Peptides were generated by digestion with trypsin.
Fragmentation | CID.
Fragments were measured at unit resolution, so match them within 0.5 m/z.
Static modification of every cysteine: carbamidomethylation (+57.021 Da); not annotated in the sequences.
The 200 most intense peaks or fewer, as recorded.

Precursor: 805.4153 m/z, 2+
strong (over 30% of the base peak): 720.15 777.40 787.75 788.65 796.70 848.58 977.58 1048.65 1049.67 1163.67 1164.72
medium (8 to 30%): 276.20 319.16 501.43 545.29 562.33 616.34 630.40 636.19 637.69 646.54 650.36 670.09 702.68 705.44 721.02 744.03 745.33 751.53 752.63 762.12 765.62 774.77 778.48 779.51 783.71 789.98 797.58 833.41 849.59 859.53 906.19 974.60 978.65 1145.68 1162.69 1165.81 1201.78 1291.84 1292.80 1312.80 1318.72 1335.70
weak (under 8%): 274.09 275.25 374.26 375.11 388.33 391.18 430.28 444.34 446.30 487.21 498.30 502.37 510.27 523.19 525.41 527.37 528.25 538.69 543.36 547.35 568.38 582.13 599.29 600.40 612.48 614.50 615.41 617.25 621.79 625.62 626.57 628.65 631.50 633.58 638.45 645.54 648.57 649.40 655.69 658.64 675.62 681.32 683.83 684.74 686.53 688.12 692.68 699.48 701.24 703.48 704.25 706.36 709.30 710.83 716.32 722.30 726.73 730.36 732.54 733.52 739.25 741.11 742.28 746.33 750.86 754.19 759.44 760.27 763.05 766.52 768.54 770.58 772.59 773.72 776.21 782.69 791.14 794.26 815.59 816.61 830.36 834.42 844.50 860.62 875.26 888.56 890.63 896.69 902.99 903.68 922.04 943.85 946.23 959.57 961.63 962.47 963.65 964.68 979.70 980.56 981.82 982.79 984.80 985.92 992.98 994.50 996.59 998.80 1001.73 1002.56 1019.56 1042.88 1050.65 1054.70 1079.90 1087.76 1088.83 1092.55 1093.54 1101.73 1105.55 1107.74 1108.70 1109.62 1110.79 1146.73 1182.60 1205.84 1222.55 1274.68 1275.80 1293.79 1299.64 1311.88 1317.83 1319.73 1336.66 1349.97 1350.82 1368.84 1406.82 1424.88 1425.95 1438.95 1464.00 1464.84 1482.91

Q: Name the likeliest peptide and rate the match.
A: {"GNFQDAEAFELLKK": 0.99}

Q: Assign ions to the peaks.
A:
  720.15 y12(2+)
  1163.67 y10
  796.70 p-H2O(2+)
  1048.65 y9
  777.40 y6 or y13(2+)
  848.58 y7
  1164.72 y10 13C
  977.58 y8
  1049.67 y9 13C
  849.59 y7 13C
  978.65 y8 13C
  501.43 y4
  646.54 y11(2+)
  630.40 y5
  1291.84 y11
  616.34 b6-NH3
  1292.80 y11 13C
  1335.70 b12
  319.16 b3
  545.29 b5-NH3
  1318.72 b12-NH3
  1145.68 y10-H2O
  562.33 b5
  745.33 b7-NH3
  833.41 b8
  959.57 y8-H2O
  275.25 y2
  1274.68 y11-NH3
  1222.55 b11
  430.28 b4-NH3
  1336.66 b12 13C
  834.42 b8 13C
  388.33 y3
  502.37 y4 13C
  631.50 y5 13C
  746.33 b7-NH3 13C
  1319.73 b12-NH3 13C
  617.25 b6-NH3 13C
  612.48 y5-H2O

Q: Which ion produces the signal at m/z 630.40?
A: The peak at m/z 630.40 comes from y5, that is, the last 5 residues (ELLKK), charge 1+.

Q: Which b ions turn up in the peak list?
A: b3, b5, b8, b11 and b12.

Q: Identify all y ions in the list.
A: y2, y3, y4, y5, y7, y8, y9, y10, y11 and y12.

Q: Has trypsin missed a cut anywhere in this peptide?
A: 1, located after K13.